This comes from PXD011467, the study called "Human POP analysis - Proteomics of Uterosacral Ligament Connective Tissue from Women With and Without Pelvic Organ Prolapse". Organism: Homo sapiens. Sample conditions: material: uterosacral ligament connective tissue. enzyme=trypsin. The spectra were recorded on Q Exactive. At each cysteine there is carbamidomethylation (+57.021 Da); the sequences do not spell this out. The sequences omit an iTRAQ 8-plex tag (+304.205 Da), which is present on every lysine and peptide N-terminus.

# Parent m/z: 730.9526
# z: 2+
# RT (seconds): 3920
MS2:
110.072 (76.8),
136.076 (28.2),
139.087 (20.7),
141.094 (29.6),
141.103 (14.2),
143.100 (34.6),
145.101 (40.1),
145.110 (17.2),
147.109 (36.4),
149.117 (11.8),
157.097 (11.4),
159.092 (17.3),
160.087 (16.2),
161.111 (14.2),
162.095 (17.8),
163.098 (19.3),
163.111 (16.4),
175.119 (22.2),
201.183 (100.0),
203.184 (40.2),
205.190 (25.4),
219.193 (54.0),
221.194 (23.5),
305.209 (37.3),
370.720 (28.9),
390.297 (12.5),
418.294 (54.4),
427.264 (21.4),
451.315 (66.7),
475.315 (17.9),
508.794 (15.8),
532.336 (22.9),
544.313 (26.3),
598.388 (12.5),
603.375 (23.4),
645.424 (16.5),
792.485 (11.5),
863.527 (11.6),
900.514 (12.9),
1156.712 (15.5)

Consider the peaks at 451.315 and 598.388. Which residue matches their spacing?
The gap equals 147.073 and corresponds to phenylalanine (F), which has a residue mass of 147.068.

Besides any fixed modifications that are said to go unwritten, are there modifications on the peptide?
None.

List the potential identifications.
IGGIFAFK (confidence 0.99)

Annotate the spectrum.
305.209: cleaved tag; 390.297: a1; 418.294: b1; 451.315: y1; 475.315: b2; 532.336: b3; 598.388: y2; 645.424: b4; 792.485: b5; 863.527: b6